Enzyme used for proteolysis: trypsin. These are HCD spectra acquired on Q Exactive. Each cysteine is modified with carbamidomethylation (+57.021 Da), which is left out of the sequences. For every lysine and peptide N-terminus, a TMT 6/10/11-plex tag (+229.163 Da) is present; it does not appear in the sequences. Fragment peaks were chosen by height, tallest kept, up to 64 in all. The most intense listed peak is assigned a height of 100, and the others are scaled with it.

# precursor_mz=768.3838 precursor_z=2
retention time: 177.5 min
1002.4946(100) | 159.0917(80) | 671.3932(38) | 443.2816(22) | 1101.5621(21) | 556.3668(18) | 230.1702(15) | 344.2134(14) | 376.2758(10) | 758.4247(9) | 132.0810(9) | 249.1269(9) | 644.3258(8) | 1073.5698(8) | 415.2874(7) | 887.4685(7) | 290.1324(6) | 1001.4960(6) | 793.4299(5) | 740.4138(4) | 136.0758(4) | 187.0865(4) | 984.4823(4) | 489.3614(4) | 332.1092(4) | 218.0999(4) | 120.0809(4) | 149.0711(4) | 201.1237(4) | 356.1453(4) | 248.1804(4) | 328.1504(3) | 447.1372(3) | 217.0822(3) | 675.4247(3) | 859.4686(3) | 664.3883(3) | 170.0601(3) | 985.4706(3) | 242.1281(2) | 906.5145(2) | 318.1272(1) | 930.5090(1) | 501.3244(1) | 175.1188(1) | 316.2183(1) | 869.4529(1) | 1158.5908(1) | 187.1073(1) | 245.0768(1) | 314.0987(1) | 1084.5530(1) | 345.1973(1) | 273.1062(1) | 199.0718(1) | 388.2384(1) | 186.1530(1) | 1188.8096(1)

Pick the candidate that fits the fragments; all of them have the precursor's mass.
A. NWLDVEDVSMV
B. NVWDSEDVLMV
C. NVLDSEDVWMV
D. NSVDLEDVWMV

NVLDSEDVWMV (C).

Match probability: 99%
Peak labels: 249.1269 [y2], 344.2134 [b1], 443.2816 [b2], 556.3668 [b3], 671.3932 [b4], 758.4247 [b5], 887.4685 [b6], 1002.4946 [b7], 1101.5621 [b8], 740.4138 [b5-H2O], 869.4529 [b6-H2O], 984.4823 [b7-H2O], 985.4706 [b7-NH3], 316.2183 [a1], 415.2874 [a2], 859.4686 [a6], 1073.5698 [a8], 199.0718 [internal-SE-H2O], 217.0822 [internal-SE], 245.0768 [internal-ED], 290.1324 [internal-WM-CO], 314.0987 [internal-DSE-H2O], 318.1272 [internal-WM], 332.1092 [internal-DSE], 447.1372 [internal-DSED], 159.0917 [immonium W], 230.1702 [tag ion]